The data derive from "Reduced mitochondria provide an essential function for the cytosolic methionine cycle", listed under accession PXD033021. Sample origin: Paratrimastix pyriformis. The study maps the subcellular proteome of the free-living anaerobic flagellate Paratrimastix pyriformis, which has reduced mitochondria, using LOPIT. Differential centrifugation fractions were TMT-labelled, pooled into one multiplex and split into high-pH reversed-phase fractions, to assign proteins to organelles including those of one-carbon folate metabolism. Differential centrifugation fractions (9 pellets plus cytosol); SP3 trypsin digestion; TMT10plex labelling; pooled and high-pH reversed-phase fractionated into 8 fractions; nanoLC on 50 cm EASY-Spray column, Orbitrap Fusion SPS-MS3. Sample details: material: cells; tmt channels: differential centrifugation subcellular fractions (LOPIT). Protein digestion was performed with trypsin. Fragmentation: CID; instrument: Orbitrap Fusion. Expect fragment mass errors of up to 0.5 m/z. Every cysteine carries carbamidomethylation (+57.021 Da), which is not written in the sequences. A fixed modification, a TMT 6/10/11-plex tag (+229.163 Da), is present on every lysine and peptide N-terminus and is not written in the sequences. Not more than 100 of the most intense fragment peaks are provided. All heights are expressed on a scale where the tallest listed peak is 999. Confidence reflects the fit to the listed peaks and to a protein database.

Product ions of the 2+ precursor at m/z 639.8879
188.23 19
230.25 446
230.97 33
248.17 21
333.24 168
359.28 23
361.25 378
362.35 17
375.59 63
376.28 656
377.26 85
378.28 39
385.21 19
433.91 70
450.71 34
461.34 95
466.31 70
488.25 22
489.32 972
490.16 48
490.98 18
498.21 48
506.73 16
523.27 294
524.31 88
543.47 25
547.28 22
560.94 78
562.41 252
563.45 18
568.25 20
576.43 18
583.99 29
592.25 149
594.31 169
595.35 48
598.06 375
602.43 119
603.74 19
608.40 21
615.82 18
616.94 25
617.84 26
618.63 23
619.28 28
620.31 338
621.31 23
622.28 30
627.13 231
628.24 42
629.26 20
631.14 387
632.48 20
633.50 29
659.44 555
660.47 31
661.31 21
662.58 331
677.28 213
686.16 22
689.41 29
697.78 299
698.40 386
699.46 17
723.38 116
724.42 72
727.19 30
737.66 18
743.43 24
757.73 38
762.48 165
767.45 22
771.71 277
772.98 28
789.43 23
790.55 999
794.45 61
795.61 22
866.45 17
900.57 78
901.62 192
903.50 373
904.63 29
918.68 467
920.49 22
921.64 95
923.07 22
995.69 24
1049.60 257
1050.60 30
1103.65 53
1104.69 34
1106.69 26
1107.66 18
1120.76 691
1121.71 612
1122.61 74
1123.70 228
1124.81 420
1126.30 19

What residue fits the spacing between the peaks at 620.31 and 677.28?
That is a gap of 56.97, so it matches glycine (G) (residue mass 57.02).

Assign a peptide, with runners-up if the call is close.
{"MQMGILK": 0.99}

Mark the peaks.
y5: 790.55
y2: 489.32
y1: 376.28
y4: 659.44
y6: 918.68
p-H2O++: 631.14
b1: 361.25
b6: 903.50
b3: 620.31
b4: 677.28
y6-NH3: 901.62
a1: 333.24
a3: 592.25
y3: 602.43
a2: 461.34
y1 iso1: 377.26
y6-H2O: 900.57
y2 iso1: 490.16
y4 iso1: 660.47
b6 iso1: 904.63
b3 iso1: 621.31
y1-NH3: 359.28
b1 iso1: 362.35

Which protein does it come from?
Transmembrane protein (PAPYR_3475, A0ABQ8UMN6), residues 238 to 244.